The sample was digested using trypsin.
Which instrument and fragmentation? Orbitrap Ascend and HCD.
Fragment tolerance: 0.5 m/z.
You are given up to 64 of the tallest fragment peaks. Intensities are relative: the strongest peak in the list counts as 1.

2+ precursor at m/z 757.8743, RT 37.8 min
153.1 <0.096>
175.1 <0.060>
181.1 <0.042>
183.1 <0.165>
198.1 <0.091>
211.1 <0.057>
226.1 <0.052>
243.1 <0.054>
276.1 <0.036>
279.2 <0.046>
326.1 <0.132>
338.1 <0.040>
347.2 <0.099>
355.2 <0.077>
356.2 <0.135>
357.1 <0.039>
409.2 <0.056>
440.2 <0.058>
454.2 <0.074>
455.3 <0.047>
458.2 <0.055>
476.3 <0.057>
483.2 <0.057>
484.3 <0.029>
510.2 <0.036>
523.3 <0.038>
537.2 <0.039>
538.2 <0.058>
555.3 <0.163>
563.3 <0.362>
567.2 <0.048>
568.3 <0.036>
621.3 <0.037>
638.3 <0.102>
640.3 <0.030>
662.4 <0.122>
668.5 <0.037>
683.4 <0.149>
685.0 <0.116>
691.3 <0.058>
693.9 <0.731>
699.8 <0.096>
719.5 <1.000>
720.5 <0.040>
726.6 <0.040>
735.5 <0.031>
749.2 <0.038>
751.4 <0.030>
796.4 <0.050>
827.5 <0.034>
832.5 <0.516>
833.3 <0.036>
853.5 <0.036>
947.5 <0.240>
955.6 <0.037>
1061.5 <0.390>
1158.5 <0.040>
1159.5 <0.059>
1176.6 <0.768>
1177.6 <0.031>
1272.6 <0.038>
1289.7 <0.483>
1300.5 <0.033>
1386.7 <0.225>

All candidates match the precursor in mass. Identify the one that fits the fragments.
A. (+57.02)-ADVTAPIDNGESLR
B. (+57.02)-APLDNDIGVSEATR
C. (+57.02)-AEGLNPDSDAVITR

Answer: B

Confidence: very likely
Labelled peaks: y(1) = 175.1, a(2) = 198.1, b(2) = 226.1, y(2) = 276.1, y(3) = 347.2, b(4) = 454.2, y(4)-H2O = 458.2, y(4) = 476.3, y(5) = 563.3, b(5) = 568.3, y(6) = 662.4, b(6) = 683.4, y(13)-H2O++ = 685.0, y(13)++ = 693.9, y(7) = 719.5, y(7) M+1 = 720.5, b(7) = 796.4, y(8) = 832.5, y(8) M+1 = 833.3, b(8) = 853.5, y(9) = 947.5, y(10) = 1061.5, y(11)-H2O = 1158.5, y(11)-NH3 = 1159.5, y(11) = 1176.6, y(11) M+1 = 1177.6, y(12)-NH3 = 1272.6, y(12) = 1289.7, y(13) = 1386.7